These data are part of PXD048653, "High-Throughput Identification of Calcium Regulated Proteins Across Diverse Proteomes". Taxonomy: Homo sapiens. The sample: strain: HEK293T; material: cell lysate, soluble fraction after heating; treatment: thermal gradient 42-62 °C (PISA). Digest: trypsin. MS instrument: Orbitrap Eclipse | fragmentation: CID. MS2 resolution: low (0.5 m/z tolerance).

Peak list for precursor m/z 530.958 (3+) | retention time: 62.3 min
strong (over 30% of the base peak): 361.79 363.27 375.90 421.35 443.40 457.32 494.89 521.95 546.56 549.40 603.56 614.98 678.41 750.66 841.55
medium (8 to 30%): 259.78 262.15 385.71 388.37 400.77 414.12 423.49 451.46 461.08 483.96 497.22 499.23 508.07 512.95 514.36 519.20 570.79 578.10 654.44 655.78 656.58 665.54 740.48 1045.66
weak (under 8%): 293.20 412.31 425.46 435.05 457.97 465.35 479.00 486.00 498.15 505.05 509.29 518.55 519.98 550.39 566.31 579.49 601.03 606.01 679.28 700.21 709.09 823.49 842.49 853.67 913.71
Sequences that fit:
1. K[TMTpro]LGFYEWTSR, very likely, 95%
PTMs: a TMTpro tag on K1
Molecular formula: C69[13C]7H112N16[15N]2O19
Calculated mass: 1589.8527 Da
Intensity explained: 67%
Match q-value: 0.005
Source protein: Alpha-galactosidase A (GLA, P06280)
Taxon: Homo sapiens
Identified fragments: y2 262.15; y3 363.27; b4++ 375.90; y6-H2O++ 412.31; y6++ 421.35; b5++ 457.32; y7++ 494.89; b6-H2O++ 512.95; y8-H2O++ 514.36; a2 518.55; b6++ 521.95; b2 546.56; y4 549.40; y4 iso1 550.39; b3 603.56; b7-H2O++ 606.01; b7++ 614.98; b8++ 665.54; y5 678.41; y5 iso1 679.28; b9++ 709.09; b4 750.66; y6-H2O 823.49; y6 841.55; y6 iso1 842.49; b5 913.71; y8 1045.66